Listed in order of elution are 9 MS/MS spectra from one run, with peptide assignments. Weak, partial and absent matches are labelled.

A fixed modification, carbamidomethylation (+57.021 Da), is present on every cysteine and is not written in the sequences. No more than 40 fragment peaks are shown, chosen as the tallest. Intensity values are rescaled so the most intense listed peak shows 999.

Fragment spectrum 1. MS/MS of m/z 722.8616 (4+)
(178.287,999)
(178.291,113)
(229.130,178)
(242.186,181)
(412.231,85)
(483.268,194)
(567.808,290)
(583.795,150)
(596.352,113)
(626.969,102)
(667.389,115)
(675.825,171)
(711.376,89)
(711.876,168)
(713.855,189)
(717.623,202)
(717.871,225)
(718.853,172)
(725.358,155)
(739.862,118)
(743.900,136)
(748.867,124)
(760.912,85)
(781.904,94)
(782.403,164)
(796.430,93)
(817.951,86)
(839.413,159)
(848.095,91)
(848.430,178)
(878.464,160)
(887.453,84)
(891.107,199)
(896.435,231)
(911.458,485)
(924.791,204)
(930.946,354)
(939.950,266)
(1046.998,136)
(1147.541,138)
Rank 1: TDTTRPNHLGQEVIDNSVDEALAGHAK
Match confidence: confident
Explained peaks: y4 412.231, y5 483.268, y6 596.352, b17(3+) 626.969, y7 667.389, b12(2+) 675.825, b13(2+) 725.358, b14(2+) 781.904, b14(2+) iso1 782.403, y8 796.430, b15(2+) 839.413, b16(2+) 896.435, y9 911.458, b17-18(2+) 930.946, b17(2+) 939.950, b19(2+) 1046.998

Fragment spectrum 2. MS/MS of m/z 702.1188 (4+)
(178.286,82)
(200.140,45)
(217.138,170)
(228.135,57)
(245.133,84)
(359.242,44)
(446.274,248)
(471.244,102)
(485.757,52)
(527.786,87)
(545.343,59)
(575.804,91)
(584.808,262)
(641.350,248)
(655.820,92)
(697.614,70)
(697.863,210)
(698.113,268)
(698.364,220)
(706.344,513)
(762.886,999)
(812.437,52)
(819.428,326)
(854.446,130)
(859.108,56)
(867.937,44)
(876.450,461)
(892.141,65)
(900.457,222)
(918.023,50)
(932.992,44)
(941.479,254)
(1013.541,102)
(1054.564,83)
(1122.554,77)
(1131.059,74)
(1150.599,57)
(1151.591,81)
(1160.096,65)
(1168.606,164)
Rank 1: MLNKPVEELNIITCHLGN(-17.03)GGSVSAIR
Match confidence: leaning
Explained peaks: internal-LN-28 200.140, a2 217.138, internal-LN 228.135, b2 245.133, y3 359.242, y4 446.274, b8(2+) 471.244, b9(2+) 527.786, y5 545.343, y12(2+) 575.804, b10(2+) 584.808, b11(2+) 641.350, y13(2+) 655.820, parent-18(4+) 697.614, parent-17(4+) 697.863, parent-17(4+) iso1 698.113, parent-17(4+) iso2 698.364, y14(2+) 706.344, y15(2+) 762.886, b7 812.437, y16(2+) 819.428, y24(3+) 854.446, y17-17(2+) 867.937, y17(2+) 876.450, y25(3+) 892.141, y10 900.457, y18(2+) 932.992, b8 941.479, y11 1013.541, b9 1054.564, b21-17(2+) 1122.554, b21(2+) 1131.059, y12 1150.599, b10-17 1151.591, y22(2+) 1160.096, b10 1168.606

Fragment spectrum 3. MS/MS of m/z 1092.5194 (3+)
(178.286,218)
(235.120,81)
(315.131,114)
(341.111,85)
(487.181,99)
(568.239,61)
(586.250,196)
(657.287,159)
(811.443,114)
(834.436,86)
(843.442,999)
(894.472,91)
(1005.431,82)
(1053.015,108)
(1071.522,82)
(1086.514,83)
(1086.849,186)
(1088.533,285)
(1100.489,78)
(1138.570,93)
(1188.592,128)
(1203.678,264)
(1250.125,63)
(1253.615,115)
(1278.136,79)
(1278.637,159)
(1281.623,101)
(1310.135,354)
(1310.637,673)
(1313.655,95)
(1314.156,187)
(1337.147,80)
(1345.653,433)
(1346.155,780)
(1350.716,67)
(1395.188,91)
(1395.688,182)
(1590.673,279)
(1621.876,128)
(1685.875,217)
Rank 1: GDGEQVAGGETVANW(+3.99)DPHTM(+15.99)PVITEVSGFVR
Match confidence: tentative
Explained peaks: internal-PH 235.120, internal-GEQ 315.131, b4-18 341.111, b5 487.181, b6-18 568.239, b6 586.250, b7 657.287, y15-64(2+) 811.443, y15-18(2+) 834.436, y15(2+) 843.442, y8 894.472, y18(2+) 1053.015, parent-18(3+) 1086.514, parent-17(3+) 1086.849, y19(2+) 1088.533, b12 1100.489, y21(2+) 1188.592, y11 1203.678, y24-64(2+) 1278.136, y24-64(2+) iso1 1278.637, y23(2+) 1281.623, y24(2+) 1310.135, y24(2+) iso1 1310.637, y25-64(2+) 1313.655, y25-64(2+) iso1 1314.156, y25-17(2+) 1337.147, y25(2+) 1345.653, y25(2+) iso1 1346.155, y12 1350.716, y26(2+) 1395.188, y26(2+) iso1 1395.688, b16 1590.673, y15-64 1621.876, y15 1685.875

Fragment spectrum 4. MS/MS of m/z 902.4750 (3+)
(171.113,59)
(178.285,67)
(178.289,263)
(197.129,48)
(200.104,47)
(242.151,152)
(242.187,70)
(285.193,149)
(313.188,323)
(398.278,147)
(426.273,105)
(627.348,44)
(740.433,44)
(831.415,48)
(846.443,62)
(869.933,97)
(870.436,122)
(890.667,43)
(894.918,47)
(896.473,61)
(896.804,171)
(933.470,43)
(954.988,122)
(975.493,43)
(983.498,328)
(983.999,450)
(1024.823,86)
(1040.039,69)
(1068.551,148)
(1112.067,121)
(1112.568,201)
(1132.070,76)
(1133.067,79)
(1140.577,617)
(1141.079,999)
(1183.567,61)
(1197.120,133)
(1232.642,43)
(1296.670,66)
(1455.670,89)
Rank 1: IGAAIGSGIGGLGLIE(+14.02)ENHTSLMNGGPR
Match confidence: tentative
Runners-up: IGAAIGSGIGGLGLIEE(+14.02)NHTSLMNGGPR (tentative)
Explained peaks (first sequence): b2 171.113, internal-GAA 200.104, b3 242.151, a4 285.193, b4 313.188, a5 398.278, b5 426.273, b8 627.348, b9 740.433, y8 831.415, y16(2+) 869.933, y16(2+) iso1 870.436, parent-18(3+) 896.473, parent-17(3+) 896.804, y18(2+) 954.988, y19(2+) 983.498, y19(2+) iso1 983.999, y20(2+) 1040.039, y21(2+) 1068.551, y22(2+) 1112.067, y22(2+) iso1 1112.568, y23-17(2+) 1132.070, y23(2+) 1140.577, y23(2+) iso1 1141.079, y11 1183.567, y24(2+) 1197.120, y25(2+) 1232.642, y27(2+) 1296.670, y13 1455.670

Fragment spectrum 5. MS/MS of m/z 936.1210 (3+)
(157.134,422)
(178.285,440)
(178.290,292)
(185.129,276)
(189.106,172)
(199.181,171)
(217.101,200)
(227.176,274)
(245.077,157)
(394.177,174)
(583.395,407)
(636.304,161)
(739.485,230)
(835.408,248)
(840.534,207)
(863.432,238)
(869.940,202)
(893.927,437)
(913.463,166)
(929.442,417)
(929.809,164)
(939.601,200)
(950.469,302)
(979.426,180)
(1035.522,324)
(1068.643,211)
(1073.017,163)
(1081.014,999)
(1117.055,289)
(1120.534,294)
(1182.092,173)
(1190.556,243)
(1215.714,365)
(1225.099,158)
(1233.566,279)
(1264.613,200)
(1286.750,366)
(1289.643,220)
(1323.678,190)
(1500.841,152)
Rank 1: PLFSSHMIDLSEESLQENIEICSK
Match confidence: tentative
Explained peaks: y3 394.177, y5 636.304, y7 863.432, b8 913.463, y9 1120.534

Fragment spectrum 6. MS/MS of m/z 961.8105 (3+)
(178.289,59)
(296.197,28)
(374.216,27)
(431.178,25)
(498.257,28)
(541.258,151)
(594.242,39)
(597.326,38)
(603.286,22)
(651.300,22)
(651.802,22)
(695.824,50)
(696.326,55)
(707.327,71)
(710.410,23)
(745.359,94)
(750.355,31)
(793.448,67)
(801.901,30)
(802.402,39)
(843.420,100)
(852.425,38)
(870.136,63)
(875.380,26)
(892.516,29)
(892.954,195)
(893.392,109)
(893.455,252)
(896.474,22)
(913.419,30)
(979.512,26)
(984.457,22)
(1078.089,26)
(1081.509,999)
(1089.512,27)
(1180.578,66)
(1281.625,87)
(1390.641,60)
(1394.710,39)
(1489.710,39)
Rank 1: TAE(+14.02)DYLGEPVTEAVITVPAYFNDAQR
Match confidence: tentative
Runners-up: TAED(+14.02)YLGEPVTEAVITVPAYFNDAQR (doubtful)
Explained peaks (first sequence): y3 374.216, b4 431.178, internal-PVTEA 498.257, y9(2+) 541.258, b5 594.242, internal-PVTEAV 597.326, y5 603.286, b6 707.327, y6 750.355, b8-18 875.380, b8 893.392, y7 913.419, y8 984.457, y9 1081.509, b10 1089.512, y10 1180.578, y11 1281.625, b13 1390.641, y12 1394.710, b14 1489.710

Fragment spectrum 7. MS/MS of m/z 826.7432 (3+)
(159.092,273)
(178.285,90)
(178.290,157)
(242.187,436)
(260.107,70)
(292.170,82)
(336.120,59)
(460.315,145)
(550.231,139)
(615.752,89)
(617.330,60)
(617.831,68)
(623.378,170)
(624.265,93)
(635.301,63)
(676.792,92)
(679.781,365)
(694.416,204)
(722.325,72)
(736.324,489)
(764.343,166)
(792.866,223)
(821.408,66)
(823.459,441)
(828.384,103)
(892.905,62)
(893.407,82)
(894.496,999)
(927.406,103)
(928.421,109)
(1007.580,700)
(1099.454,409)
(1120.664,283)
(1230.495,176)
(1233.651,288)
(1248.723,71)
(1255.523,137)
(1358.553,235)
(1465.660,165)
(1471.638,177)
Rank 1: MVHN(-17.03)GIEYGDMQLIAEAYSLLK
Match confidence: leaning
Explained peaks: y2-18 242.187, internal-MQ 260.107, internal-YGD 336.120, y4 460.315, b10(2+) 550.231, b11(2+) 615.752, y5 623.378, b6 635.301, b12(2+) 679.781, y6 694.416, b13(2+) 736.324, b7 764.343, b14(2+) 792.866, y7 823.459, b15(2+) 828.384, b16(2+) 892.905, b16(2+) iso1 893.407, y8 894.496, b8 927.406, b17(2+) 928.421, y9 1007.580, b10 1099.454, y10 1120.664, b11 1230.495, y11 1248.723, b12 1358.553, b13 1471.638

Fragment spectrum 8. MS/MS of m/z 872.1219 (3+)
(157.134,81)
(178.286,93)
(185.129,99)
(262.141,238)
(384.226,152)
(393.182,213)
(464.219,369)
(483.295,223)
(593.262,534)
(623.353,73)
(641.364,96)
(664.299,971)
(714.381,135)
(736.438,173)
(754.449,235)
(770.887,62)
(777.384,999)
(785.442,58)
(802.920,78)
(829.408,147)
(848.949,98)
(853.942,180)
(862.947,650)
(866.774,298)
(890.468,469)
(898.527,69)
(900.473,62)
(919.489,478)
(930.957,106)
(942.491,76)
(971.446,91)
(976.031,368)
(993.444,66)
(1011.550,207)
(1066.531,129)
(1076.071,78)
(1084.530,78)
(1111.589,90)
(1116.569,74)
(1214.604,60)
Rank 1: AIAQVGTISANSDET(-18.01)VGKLIAEAMDK
Match confidence: doubtful
Runners-up: AIAQVGTISANS(-18.01)DETVGKLIAEAMDK (doubtful); AIAQVGTISANSD(-18.01)ETVGKLIAEAMDK (doubtful); AIAQVGTIS(-18.01)ANSDETVGKLIAEAMDK (doubtful)
Explained peaks (first sequence): a2 157.134, b2 185.129, y2 262.141, b4 384.226, y3 393.182, y4 464.219, b5 483.295, y5 593.262, b7-18 623.353, b7 641.364, y6 664.299, b8-18 736.438, b8 754.449, y7 777.384, b18-18(2+) 853.942, b18(2+) 862.947, y8 890.468, b19(2+) 919.489, y18(2+) 930.957, b20(2+) 976.031, b21(2+) 1011.550, y21(2+) 1066.531, b22(2+) 1076.071, b23(2+) 1111.589

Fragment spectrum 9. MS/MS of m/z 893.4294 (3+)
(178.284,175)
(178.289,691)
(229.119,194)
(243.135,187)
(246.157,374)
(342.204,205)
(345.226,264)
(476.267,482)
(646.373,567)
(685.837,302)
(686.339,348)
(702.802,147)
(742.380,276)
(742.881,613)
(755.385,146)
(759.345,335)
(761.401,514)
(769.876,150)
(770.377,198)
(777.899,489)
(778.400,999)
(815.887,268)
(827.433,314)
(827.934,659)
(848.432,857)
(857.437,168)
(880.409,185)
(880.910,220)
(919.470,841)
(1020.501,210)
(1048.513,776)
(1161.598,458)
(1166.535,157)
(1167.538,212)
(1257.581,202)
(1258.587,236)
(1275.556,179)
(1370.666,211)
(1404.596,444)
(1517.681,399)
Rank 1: IENQEGLN(+0.98)NFDEILEASDGIMVAR
Match confidence: doubtful
Runners-up: IEN(+0.98)QEGLNNFDEILEASDGIMVAR (doubtful); IENQEGLNN(+0.98)FDEILEASDGIMVAR (doubtful); IENQ(+0.98)EGLNNFDEILEASDGIMVAR (doubtful)
Explained peaks (first sequence): internal-LN(+0.98) 229.119, b2 243.135, y2 246.157, y3 345.226, y4 476.267, y6 646.373, y7 761.401, y8 848.432, y9 919.470, y10 1048.513, y11 1161.598, b11 1275.556, b12 1404.596, b13 1517.681

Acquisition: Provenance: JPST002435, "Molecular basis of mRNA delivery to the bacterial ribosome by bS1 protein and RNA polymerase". Sample organism: Escherichia coli. Sample details: fraction: peptide SEC fraction 7. Proteolytic enzyme: trypsin. Which instrument and fragmentation? Orbitrap Fusion Lumos and HCD.